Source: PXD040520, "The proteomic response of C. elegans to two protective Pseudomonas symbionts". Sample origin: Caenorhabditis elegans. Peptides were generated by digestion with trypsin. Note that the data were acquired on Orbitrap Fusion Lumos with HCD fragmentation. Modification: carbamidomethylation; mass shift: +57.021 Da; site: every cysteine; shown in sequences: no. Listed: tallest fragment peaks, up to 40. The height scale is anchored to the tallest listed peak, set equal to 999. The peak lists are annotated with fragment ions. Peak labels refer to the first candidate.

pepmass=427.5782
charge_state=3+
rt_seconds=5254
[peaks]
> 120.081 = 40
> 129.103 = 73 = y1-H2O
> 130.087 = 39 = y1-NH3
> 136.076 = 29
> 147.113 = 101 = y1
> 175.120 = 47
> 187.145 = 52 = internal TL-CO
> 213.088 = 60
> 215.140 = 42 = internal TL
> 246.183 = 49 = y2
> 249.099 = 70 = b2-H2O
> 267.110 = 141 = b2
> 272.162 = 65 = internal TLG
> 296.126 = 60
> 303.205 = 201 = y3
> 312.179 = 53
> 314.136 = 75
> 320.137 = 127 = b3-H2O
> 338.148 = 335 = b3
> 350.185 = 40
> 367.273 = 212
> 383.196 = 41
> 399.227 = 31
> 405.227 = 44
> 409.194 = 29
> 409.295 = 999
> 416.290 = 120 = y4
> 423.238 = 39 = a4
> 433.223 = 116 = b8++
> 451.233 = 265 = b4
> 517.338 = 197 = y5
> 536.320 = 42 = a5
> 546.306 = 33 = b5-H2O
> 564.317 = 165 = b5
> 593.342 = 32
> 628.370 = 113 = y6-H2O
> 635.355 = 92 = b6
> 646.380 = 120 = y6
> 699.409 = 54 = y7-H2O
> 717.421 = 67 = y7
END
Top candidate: EHALLAQ[Deamidated]TLGVK, probability 99%
Precursor error: -0.6 ppm
Matched intensity: 60%
Bond coverage: 10 of 11
Species: Caenorhabditis elegans